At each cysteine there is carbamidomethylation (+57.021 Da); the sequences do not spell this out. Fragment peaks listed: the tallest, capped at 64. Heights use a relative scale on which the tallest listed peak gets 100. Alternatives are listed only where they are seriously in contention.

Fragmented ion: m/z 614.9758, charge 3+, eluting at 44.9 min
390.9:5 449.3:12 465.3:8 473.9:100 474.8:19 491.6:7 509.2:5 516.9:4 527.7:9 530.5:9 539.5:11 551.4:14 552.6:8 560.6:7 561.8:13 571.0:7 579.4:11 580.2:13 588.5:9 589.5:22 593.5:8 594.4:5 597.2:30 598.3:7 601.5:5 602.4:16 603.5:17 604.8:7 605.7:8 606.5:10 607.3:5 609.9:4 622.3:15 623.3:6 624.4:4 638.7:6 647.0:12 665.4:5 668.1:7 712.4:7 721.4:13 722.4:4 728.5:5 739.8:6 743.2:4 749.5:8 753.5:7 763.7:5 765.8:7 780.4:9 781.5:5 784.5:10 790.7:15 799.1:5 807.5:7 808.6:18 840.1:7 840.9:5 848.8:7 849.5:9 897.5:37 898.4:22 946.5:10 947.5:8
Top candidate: TKEDFYLPQVAMCLK (high)
Mods: only the fixed ones
Formula: C83H131N19O24S2
Calculated monoisotopic mass: 1841.9056 Da
Precursor mass error: -0.0 ppm
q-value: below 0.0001
Observed mass: 1841.906 Da
Stretches of unproven order: T1-K2, E3-Y6, C13-K15
Peak identities: 473.9 is y8(2+), 897.5 is b7, 898.4 is b7 M+1, 602.4 is b10-H2O(2+), 622.3 is y5, 551.4 is y4, 561.8 is b9(2+), 721.4 is y6, 647.0 is b11(2+), 449.3 is b7(2+), 946.5 is y8, 784.5 is b6, 530.5 is y9(2+), 849.5 is y7, 947.5 is y8 M+1, 712.4 is b12(2+), 807.5 is y13(2+), 623.3 is y5 M+1, 722.4 is y6 M+1

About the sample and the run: The sample comes from Eubacterium limosum. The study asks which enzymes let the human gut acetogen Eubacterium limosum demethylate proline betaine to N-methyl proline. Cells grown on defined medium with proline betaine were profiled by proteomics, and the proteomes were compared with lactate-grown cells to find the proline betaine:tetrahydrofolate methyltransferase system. The digest was prepared with trypsin. Analysis was carried out on Orbitrap Fusion. Fragments were measured at unit resolution, so match them within 0.5 m/z.